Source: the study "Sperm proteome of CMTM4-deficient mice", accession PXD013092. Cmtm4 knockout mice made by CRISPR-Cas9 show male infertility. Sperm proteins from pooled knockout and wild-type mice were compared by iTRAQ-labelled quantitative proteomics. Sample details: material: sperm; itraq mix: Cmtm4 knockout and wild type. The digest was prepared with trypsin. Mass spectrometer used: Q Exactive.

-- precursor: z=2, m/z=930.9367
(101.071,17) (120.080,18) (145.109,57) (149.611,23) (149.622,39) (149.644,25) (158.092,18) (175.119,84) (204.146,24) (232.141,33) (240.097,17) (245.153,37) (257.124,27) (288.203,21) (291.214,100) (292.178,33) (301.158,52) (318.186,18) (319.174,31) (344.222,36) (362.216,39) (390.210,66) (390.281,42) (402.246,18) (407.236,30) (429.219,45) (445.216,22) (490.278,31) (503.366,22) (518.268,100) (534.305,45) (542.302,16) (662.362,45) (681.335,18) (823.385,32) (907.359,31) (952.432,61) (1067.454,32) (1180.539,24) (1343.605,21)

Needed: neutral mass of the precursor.
The calculation (m/z − 1.00728) × 2 returns 1859.859 Da.

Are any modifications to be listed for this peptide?
Yes, it is modified: an iTRAQ 4-plex tag on the N-terminus and carbamidomethylation on C10.

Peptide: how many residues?
Residue count: 14.

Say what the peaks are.
175.119 y1
288.203 y2
402.246 y3
823.385 y6
952.432 y7
1067.454 y8
1180.539 y9
1343.605 y10
232.141 b1
319.174 b2
390.210 b3
518.268 b4
681.335 b5
158.092 y1-NH3
204.146 a1
362.216 a3
490.278 a4
101.071 Imm-Q
120.080 Imm-F
145.109 tag ion

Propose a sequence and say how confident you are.
[+144.1021]-SSAQYIDENC[+57.0215]FNLR
Estimated confidence: near certain

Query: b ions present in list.
b1, b2, b3, b4 and b5.

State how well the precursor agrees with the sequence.
Calc. m/z 930.9370, error -0.3 ppm.